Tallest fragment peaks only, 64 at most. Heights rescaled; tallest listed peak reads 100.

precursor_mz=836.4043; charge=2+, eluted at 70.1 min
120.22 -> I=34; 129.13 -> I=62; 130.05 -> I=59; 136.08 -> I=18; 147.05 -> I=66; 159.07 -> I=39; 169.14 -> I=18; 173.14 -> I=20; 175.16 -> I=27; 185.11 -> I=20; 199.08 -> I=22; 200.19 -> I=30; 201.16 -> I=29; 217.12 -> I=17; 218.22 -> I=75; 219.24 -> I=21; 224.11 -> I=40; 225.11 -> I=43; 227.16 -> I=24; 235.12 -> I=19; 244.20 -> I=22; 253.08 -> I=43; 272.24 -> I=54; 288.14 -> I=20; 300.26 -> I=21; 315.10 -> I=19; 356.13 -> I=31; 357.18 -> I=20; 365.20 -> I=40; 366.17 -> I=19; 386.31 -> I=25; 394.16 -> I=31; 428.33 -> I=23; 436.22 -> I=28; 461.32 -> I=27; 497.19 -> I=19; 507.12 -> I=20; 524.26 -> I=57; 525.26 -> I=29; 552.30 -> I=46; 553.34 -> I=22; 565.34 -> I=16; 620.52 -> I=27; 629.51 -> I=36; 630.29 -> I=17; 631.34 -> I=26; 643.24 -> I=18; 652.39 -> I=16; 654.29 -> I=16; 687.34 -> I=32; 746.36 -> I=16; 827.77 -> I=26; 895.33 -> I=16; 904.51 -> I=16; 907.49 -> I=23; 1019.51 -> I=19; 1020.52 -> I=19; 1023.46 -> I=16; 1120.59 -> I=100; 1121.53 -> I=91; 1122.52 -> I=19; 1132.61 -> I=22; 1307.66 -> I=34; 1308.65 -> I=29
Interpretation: WLDHPEELSEAFAK (confidence 99%)
Mods: none
Formula: C77H110N18O24
Calculated monoisotopic mass: 1670.7940 Da
Intensity explained: 47%
Bond coverage: 11 of 13
Source protein: Catalase-peroxidase 2 (katG2, A0QXX7)
Peak assignments:
ion	m/z
Imm-F	120.22
y1-H2O+	129.13
y1+	147.05
y2-H2O+	200.19
y2+	218.22
a2+	272.24
b2+	300.26
y3+	365.20
y4+	436.22
a4+	524.26
b4+	552.30
b4+ M+1	553.34
y5+	565.34
y11-H2O++	620.52
y11++	629.51
b5-H2O+	631.34
y6+	652.39
b11++	654.29
precursor-H2O++	827.77
b7+	907.49
b8+	1020.52
y9+	1023.46
y10+	1120.59
b11+	1307.66
b11+ M+1	1308.65

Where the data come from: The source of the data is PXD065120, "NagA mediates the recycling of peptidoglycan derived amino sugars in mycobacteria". Organism(s): Mycolicibacterium smegmatis. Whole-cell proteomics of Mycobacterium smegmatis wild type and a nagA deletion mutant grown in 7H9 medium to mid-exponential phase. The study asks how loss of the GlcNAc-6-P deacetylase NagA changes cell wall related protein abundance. Experimental condition: material: whole cells; medium: Middlebrook 7H9; time: mid-exponential phase (OD600 0.8); genotype: nagA deletion mutant. Protein digestion was performed with trypsin. Data were collected on Orbitrap Fusion. Expect fragment mass errors of up to 0.5 m/z.